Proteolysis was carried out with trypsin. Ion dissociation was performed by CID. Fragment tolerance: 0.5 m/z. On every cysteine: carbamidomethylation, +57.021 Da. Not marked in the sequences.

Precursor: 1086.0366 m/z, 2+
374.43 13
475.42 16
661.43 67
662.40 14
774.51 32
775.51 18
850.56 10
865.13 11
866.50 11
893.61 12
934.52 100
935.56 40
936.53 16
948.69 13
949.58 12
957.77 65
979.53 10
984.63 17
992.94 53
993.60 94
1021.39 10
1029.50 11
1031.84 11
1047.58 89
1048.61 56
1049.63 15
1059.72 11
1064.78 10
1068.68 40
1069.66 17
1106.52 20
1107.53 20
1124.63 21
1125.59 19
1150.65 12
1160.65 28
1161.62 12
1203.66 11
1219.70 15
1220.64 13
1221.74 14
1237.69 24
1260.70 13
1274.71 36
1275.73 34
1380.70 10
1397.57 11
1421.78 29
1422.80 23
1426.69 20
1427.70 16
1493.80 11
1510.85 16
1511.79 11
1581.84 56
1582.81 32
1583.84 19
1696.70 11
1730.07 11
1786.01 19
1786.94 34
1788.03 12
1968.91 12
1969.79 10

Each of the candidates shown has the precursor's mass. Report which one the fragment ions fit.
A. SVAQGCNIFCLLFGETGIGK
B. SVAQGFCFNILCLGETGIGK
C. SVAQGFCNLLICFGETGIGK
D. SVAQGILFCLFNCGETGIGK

(B)

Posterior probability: 0.99
Fragment annotation:
- 374.43: y4+
- 475.42: y5+
- 661.43: y7+
- 662.40: y7+ isotope
- 774.51: y8+
- 775.51: y8+ isotope
- 865.13: y15++
- 893.61: y16++
- 934.52: y9+
- 935.56: y9+ isotope
- 948.69: y17-H2O++
- 957.77: y17++
- 992.94: y18++
- 1029.50: y10-H2O+
- 1047.58: y10+
- 1048.61: y10+ isotope
- 1106.52: b10-H2O+
- 1124.63: b10+
- 1125.59: b10+ isotope
- 1160.65: y11+
- 1161.62: y11+ isotope
- 1219.70: b11-H2O+
- 1237.69: b11+
- 1274.71: y12+
- 1275.73: y12+ isotope
- 1380.70: b12-NH3+
- 1397.57: b12+
- 1421.78: y13+
- 1422.80: y13+ isotope
- 1493.80: b13-NH3+
- 1510.85: b13+
- 1511.79: b13+ isotope
- 1581.84: y14+
- 1582.81: y14+ isotope
- 1696.70: b15+
- 1786.01: y16+